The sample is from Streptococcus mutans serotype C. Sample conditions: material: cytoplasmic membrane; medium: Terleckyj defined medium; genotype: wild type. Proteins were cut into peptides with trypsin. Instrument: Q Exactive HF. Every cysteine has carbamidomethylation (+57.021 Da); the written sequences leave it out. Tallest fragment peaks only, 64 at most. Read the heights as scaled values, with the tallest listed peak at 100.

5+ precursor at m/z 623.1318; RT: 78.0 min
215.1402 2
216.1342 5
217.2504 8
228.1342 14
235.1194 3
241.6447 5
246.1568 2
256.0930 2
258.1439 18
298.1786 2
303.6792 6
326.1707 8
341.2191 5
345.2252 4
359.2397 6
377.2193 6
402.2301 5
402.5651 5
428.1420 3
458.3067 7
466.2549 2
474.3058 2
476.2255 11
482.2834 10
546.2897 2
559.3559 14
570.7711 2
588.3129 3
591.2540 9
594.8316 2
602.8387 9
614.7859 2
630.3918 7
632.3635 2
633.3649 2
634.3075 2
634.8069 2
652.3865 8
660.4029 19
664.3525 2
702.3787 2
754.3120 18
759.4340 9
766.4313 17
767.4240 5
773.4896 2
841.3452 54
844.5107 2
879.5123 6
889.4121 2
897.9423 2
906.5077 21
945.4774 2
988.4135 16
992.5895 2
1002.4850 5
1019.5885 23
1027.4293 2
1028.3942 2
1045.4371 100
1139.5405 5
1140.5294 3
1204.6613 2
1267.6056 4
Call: TN(-17.03)GDGYKGLIHQPNTSKLPDLINGIHAVR
Match probability: 70%
Alternative assignments: nothing close
Observed mass: 3110.623 Da
Assigned peaks:
- 241.64: y4++
- 256.09: b3
- 345.23: y3
- 402.23: y11+++
- 402.57: y11+++ isotope
- 428.14: b5
- 482.28: y4
- 602.84: y11++
- 634.31: b12++
- 634.81: b12++ isotope
- 652.39: y6
- 766.43: y7
- 879.51: y8
- 889.41: b9
- 897.94: b17++
- 945.48: b18-H2O++
- 992.59: y9
- 1002.49: b10
- 1139.54: b11
- 1204.66: y11
- 1267.61: b12